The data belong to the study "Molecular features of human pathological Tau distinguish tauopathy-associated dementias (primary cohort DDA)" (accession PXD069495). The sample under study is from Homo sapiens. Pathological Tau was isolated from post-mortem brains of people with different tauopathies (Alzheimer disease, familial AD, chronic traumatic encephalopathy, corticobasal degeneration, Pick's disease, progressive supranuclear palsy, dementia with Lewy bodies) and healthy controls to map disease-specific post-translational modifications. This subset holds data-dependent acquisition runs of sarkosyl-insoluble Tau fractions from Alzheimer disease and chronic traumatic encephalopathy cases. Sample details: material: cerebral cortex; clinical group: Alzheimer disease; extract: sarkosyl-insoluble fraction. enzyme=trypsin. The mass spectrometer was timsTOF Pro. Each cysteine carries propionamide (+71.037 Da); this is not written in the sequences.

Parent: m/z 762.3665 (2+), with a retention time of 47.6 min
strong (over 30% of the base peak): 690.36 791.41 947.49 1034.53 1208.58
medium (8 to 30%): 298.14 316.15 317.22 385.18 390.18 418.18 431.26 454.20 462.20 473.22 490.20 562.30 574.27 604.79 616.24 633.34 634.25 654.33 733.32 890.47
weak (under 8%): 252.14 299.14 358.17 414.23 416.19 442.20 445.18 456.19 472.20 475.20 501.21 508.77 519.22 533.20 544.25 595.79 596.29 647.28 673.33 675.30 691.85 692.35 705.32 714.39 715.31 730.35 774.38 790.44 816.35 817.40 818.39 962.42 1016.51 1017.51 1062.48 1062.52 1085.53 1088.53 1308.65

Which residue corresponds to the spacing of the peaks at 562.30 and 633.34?
The interval measures 71.04 and matches alanine (A), residue mass 71.04.

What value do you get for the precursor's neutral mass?
1522.718 Da, the result of (m/z minus 1.00728) times 2.

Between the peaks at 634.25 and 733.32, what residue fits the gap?
Gap 99.07: valine (V), residue mass 99.07.

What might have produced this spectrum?
DTVCSGVTGAMNVAK [almost certain, 99%]

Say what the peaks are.
317.22: y3, 431.26: y4, 562.30: y5, 633.34: y6, 690.36: y7, 791.41: y8, 890.47: y9, 947.49: y10, 1034.53: y11, 1208.58: y12, 604.79: y12^2, 654.33: y13^2, 316.15: b3, 490.20: b4, 634.25: b6, 733.32: b7, 962.42: b10, 414.23: y4-NH3, 673.33: y7-NH3, 774.38: y8-NH3, 1016.51: y11-H2O, 1017.51: y11-NH3, 508.77: y11-H2O^2, 595.79: y12-H2O^2, 596.29: y12-NH3^2, 298.14: b3-H2O, 616.24: b6-H2O, 715.31: b7-H2O, 816.35: b8-H2O, 462.20: a4, 705.32: a7, 416.19: internal AMNV, 418.18: internal VCSG

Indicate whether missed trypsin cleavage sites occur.
No missed cleavages.